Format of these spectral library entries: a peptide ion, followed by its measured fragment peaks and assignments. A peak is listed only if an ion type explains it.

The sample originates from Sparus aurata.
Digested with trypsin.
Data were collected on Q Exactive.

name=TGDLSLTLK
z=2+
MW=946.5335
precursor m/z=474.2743
m/z       rel_int   Ion
-----------------------------
74.061    100.00    a1
84.081    17.93     Imm-K-NH3
86.097    30.27     Imm-L/I
131.081   52.05     a2
147.112   37.04     y1
159.076   28.39     b2
260.196   27.37     y2
274.103   39.89     b3
361.243   22.23     y3
561.360   22.01     y5
Confidence: very high, 99%